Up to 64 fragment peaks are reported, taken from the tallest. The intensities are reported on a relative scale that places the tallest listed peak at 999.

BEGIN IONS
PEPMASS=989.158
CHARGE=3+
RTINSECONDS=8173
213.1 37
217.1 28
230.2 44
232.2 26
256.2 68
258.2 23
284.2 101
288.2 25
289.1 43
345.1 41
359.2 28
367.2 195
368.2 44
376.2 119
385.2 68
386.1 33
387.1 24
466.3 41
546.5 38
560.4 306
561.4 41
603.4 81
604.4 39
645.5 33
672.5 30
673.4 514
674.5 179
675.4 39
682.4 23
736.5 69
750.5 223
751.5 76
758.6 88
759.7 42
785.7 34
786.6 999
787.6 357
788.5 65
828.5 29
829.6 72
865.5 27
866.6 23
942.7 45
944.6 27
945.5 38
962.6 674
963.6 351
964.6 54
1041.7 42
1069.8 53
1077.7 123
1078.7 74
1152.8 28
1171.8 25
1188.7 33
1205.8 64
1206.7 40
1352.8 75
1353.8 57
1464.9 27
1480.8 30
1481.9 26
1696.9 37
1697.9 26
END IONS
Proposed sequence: [TMT6plex]-ASGDLIPWTVSEQFQDPDFGGLSGGR (secure)
Modifications: a TMT 6/10/11-plex tag on the N-terminus; Formula: C129[13C]4H198N33[15N]O43; Calculated mass: 2964.4457 Da; Cleavages seen: 17 of 25; Measured neutral mass: 2964.452 Da; Order taken from the database: A1-D4, P7-W8, T9-V10, S11-E12, G21-L22, G25-R26
Interpreted peaks: 232.2 [y2], 289.1 [y3], 376.2 [y4], 546.5 [y6], 603.4 [y7], 750.5 [y8], 865.5 [y9], 962.6 [y10], 1077.7 [y11], 1205.8 [y12], 1352.8 [y13], 1480.8 [y14], 1696.9 [y16], 560.4 [b4], 673.4 [b5], 786.6 [b6], 1069.8 [b8], 359.2 [y4-17], 944.6 [y10-18], 1152.8 [b9-18], 645.5 [a5], 758.6 [a6], 561.4 [b4 iso1], 604.4 [y7 iso1], 674.5 [b5 iso1], 751.5 [y8 iso1], 787.6 [b6 iso1], 963.6 [y10 iso1], 1078.7 [y11 iso1], 1206.7 [y12 iso1], 1353.8 [y13 iso1], 1481.9 [y14 iso1], 1697.9 [y16 iso1]

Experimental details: Sample: Homo sapiens. Proteolysis was carried out with trypsin. Instrument and fragmentation method: Orbitrap Fusion, HCD. The fragment scans are low resolution (about ±0.5 m/z).